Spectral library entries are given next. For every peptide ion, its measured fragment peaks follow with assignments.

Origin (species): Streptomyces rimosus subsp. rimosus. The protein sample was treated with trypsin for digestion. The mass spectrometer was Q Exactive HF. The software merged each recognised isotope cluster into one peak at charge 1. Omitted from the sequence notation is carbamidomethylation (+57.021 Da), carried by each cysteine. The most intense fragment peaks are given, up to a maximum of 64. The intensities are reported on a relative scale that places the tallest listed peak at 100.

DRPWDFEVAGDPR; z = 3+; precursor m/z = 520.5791
110.072	49	?
115.086	8	?
120.081	87	immonium F
129.103	56	?
130.086	10	?
133.086	42	?
136.076	30	?
141.065	6	?
141.102	8	?
143.118	8	?
147.113	18	?
155.081	7	?
157.133	9	?
158.092	11	y1-17
159.076	7	?
159.091	15	immonium W
169.097	10	?
169.133	12	?
171.112	13	?
173.128	12	?
175.119	62	y1
177.113	15	?
183.149	12	?
185.165	9	?
187.071	6	?
187.107	7	?
187.145	32	?
191.092	16	?
197.129	17	?
201.123	9	?
210.025	7	?
212.103	9	?
213.087	6	?
215.139	14	?
219.149	10	?
235.108	11	?
239.114	8	?
240.134	6	?
245.076	7	?
258.107	8	?
261.158	8	?
263.103	9	?
272.173	100	y2
274.104	35	?
299.062	6	?
303.178	9	?
393.177	10	?
421.172	9	?
493.287	11	?
503.232	7	y9^2+
515.258	10	y5
629.325	20	?
634.279	6	?
667.365	6	?
668.368	6	?
670.296	27	b5
729.427	13	?
773.458	9	?
817.361	9	b6
823.457	14	?
824.468	20	?
844.489	8	?
941.544	43	?
946.407	21	b7
Posterior probability: 99%

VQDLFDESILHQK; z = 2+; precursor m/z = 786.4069
110.072	15	immonium H
117.103	39	?
120.081	19	immonium F
129.103	9	y1-18
130.087	5	y1-17
136.076	10	?
147.113	10	y1
155.081	5	?
175.120	9	?
194.082	6	?
200.140	6	a2
201.124	8	int SI
211.108	26	b2-17
228.135	55	b2
229.118	7	int DL
244.093	31	int QD
251.151	7	int LH
257.161	11	y2-18
258.146	17	y2-17
266.126	14	int HQ
272.124	5	?
275.172	16	y2
318.146	6	?
326.135	11	b3-17
343.162	100	b3
357.178	15	int QDL
376.188	11	int DLF
379.210	5	int LHQ
389.180	6	?
412.231	61	y3
428.252	11	a4
456.246	10	b4
524.249	5	?
525.318	32	y4
561.274	7	?
638.402	9	y5
695.336	7	?
725.433	24	y6
823.390	8	?
836.467	8	y7-18
842.408	7	?
854.475	29	y7
921.434	29	?
933.459	5	?
952.487	8	?
969.502	43	y8
970.493	18	?
1070.518	12	?
1073.604	6	?
1084.497	10	?
1098.555	9	y9-18
1115.566	10	?
1116.570	72	y9
1155.537	11	?
1198.578	9	?
1229.655	28	y10
1245.674	8	?
1309.670	7	?
1326.673	9	y11-18
1344.683	81	y11
1407.768	5	?
1454.723	19	y12-18
1472.724	6	?
1571.797	17	?
Posterior probability: 99%

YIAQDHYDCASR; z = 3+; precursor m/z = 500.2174
110.072	5	immonium H
112.088	2	immonium R-17
136.076	28	immonium Y
175.120	14	y1
191.084	3	?
200.104	2	?
201.124	11	?
229.119	3	?
244.094	4	?
249.160	13	a2
253.094	2	?
272.172	2	?
353.230	1	?
357.178	1	?
368.200	1	?
371.241	2	?
424.195	1	?
472.202	2	?
493.221	6	y4
510.317	9	?
527.343	86	?
602.747	1	y10-18^2+
608.246	5	y5
625.345	4	?
642.367	1	?
753.401	4	?
770.428	4	?
771.309	8	y6
824.429	4	?
842.436	2	?
883.514	25	?
908.366	9	y7
981.514	5	?
998.542	100	?
1023.401	6	y8
1024.390	2	?
1133.431	6	y9-18
1187.454	2	?
1222.493	13	y10
1335.575	1	y11
Posterior probability: 99%